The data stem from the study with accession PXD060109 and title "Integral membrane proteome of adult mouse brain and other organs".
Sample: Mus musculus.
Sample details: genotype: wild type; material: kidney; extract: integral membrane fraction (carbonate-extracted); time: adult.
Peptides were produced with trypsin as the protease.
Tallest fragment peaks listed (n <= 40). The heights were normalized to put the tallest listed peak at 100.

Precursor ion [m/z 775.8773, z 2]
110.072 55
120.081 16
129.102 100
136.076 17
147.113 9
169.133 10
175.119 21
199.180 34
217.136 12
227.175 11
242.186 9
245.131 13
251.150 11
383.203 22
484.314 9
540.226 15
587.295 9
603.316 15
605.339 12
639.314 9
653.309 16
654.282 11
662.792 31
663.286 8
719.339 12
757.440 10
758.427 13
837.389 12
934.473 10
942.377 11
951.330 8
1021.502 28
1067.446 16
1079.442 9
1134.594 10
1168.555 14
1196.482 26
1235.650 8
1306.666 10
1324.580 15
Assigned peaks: [(383.203, "y3 +HLN"), (587.295, "y5 +GF"), (837.389, "y7 +SY"), (1067.446, "y9 +DD"), (1196.482, "y10 +E"), (1324.580, "y11 +K"), (662.792, "y11 2+"), (719.339, "y12 2+ +L"), (227.175, "b2 +LL"), (484.314, "b4 +KE"), (1168.555, "b10"), (653.309, "b11 2+ +H"), (654.282, "y11-NH3 2+"), (199.180, "a2"), (242.186, "int LK"), (251.150, "int HL"), (110.072, "imm. H"), (120.081, "imm. F"), (136.076, "imm. Y")]
Putative IDs: {"LLKEDDSYGFHLN": "99%"}
Chemical formula: C70H103N17O23; Calculated monoisotopic mass: 1549.7413 Da; Explained intensity: 50%; Backbone bonds with an ion: 8 of 12; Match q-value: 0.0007; Source protein: Na(+)/H(+) exchange regulatory cofactor NHE-RF3 (Pdzk1, Q9JIL4); Position in protein: 381-393; Protein's organism: Mus musculus; Observed mass: 1549.740 Da; Cleavage: one end was not made by the enzyme; Stretches of unproven order: S7-Y8, G9-F10, L12-N13